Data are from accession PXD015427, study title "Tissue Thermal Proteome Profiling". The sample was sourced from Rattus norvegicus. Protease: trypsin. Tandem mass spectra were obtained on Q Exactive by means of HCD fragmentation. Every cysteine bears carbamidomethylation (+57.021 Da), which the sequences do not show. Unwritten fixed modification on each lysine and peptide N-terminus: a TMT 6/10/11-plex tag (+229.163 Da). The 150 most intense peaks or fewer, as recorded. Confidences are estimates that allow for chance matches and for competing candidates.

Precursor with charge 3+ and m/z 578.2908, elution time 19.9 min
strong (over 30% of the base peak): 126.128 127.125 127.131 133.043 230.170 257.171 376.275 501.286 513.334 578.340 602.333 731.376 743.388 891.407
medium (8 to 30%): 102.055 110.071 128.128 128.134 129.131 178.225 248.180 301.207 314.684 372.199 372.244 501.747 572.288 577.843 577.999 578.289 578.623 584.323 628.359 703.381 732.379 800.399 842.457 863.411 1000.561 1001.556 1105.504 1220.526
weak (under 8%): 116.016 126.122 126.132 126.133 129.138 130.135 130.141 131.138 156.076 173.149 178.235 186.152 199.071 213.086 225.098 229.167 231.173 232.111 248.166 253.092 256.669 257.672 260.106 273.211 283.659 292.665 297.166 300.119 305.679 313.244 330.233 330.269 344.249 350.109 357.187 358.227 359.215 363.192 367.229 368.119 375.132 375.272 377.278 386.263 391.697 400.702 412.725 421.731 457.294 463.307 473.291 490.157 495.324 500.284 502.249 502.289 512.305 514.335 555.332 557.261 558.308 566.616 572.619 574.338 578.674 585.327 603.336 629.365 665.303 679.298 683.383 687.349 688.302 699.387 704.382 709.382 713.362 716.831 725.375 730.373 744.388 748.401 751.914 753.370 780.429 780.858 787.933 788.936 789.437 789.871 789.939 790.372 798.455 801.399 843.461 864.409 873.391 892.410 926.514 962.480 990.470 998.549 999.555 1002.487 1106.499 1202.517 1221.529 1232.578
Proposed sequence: AAETECVDN[Deamidated]HK
Reliability: very strong, 99%
Alternatives: nothing close
Modifications: deamidation on N9; Chemical formula: C66[13C]8H119N17[15N]2O26S; Explained intensity: 75%; Protein match: Crystallin beta-gamma domain containing 3 (Crybg3, M0RDY6); Species: Rattus norvegicus; Residues whose order the peaks leave open: none
Marked peaks: 376.275 [y1], 513.334 [y2], 257.171 [y2++], 628.359 [y3], 314.684 [y3++], 743.388 [y4], 372.199 [y4++], 842.457 [y5], 421.731 [y5++], 1002.487 [y6], 501.747 [y6++], 1232.578 [y8], 716.831 [y10++], 301.207 [b1], 372.244 [b2], 501.286 [b3], 602.333 [b4], 731.376 [b5], 891.407 [b6], 990.470 [b7], 1105.504 [b8], 1220.526 [b9], 679.298 [b10++], 495.324 [y2-H2O], 725.375 [y4-H2O], 363.192 [y4-H2O++], 412.725 [y5-H2O++], 557.261 [y7-H2O++], 584.323 [b4-H2O], 713.362 [b5-H2O], 873.391 [b6-H2O], 1202.517 [b9-H2O], 273.211 [a1], 344.249 [a2], 473.291 [a3], 574.338 [a4], 703.381 [a5], 863.411 [a6], 962.480 [a7], 572.288 [precursor-H2O+++], 578.289 [precursor+++], 225.098 [internal N[Deamidated]H-CO], 232.111 [internal CV-CO], 253.092 [internal N[Deamidated]H], 260.106 [internal CV], 368.119 [internal DN[Deamidated]H], 375.132 [internal CVD], 490.157 [internal CVDN[Deamidated]], 102.055 [E immonium], 110.071 [H immonium], 133.043 [C(cam) immonium], 230.170 [cleaved tag], 126.122 [reporter ion], 126.128 [reporter ion], 126.132 [reporter ion], 126.133 [reporter ion], 127.125 [reporter ion], 127.131 [reporter ion], 128.128 [reporter ion], 128.134 [reporter ion], 129.131 [reporter ion], 129.138 [reporter ion], 130.135 [reporter ion], 130.141 [reporter ion], 131.138 [reporter ion], 231.173 [cleaved tag isotope], 257.672 [y2++ isotope], 377.278 [y1 isotope], 502.249 [y6++ isotope], 502.289 [b3 isotope], 514.335 [y2 isotope], 572.619 [precursor-H2O+++ isotope], 578.623 [precursor+++ isotope], 585.327 [b4-H2O isotope], 603.336 [b4 isotope], 629.365 [y3 isotope], 704.382 [a5 isotope], 732.379 [b5 isotope], 744.388 [y4 isotope], 843.461 [y5 isotope], 864.409 [a6 isotope], 892.410 [b6 isotope], 1106.499 [b8 isotope], 1221.529 [b9 isotope]